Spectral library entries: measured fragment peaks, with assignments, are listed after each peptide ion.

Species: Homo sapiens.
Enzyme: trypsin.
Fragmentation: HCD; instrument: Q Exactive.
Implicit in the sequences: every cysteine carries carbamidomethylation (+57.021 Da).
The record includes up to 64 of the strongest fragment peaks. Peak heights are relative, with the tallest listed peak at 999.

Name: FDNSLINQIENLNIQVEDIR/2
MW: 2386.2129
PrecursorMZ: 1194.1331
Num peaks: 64
175.121 181 y1
288.206 796 y2
315.170 105 internal NSL
329.131 80
356.198 88 internal INQ
366.186 110
377.149 112 b3
403.236 167 y3
412.185 93
413.172 81
430.195 94 internal DNSL
445.232 128
446.166 169 b4-H2O
464.183 177 b4
514.239 113
531.268 80
532.271 363 y4
549.274 162 a5
559.258 201 b5-H2O
560.246 141 b5-NH3
577.270 237 b5
631.348 269 y5
645.336 81
659.351 90
672.344 87 b6-H2O
673.329 114 b6-NH3
690.352 118 b6
731.360 230
741.395 87 y6-H2O
742.379 110 y6-NH3
759.408 542 y6
832.417 91
833.449 102
872.492 244 y7
898.414 104
915.440 154 b8-NH3
932.478 180
933.462 173
986.539 578 y8
1028.519 116 b9-NH3
1046.540 87
1047.561 132
1071.582 175
1072.573 94
1099.621 270 y9
1213.672 461 y10
1214.655 271
1215.639 80
1274.638 78
1324.692 95 y11-H2O
1325.690 118 y11-NH3
1340.773 318
1341.759 179
1342.694 999 y11
1455.771 743 y12
1457.750 151
1554.832 81
1566.811 130 y13-NH3
1583.827 259 y13
1680.841 193
1688.803 147
1697.855 940
1810.934 334
1811.966 294
Reliability: firm, 99%

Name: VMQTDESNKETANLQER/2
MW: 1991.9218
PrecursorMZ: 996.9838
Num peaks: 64
138.056 516
145.052 247
147.104 321
155.085 132
163.061 177
168.067 295
175.121 320 y1
186.080 143
203.124 153 a2
204.089 467
239.152 184
325.121 188
347.174 110
359.182 133
366.143 233
383.191 167
432.221 115 y3
545.309 114 y4
563.785 323
586.301 258
659.348 188 y5
709.856 113 y12^2
710.354 149 y12^2 13C
730.401 169
817.878 220 y14^2
818.412 169
831.469 362
832.448 111
864.393 162
872.927 175
873.408 364 y15-NH3^2
873.888 250
881.921 358 y15^2
882.404 265
938.451 119
939.436 107
947.451 541 y16^2
947.940 331
948.405 111
949.451 119
960.480 495 y8
961.470 173
974.984 159
975.460 164
979.421 258
987.481 257
987.971 631 precursor-H2O^2
988.463 999 precursor-NH3^2
989.439 168
1013.496 229
1088.569 220 y9
1089.540 169
1127.561 122
1162.505 129 b10
1184.549 123
1202.604 193 y10
1289.661 419 y11
1290.636 158
1418.679 259 y12
1533.697 237 y13
1534.605 128
1634.768 257 y14
1635.731 169
1762.764 142
Reliability: firm, 99%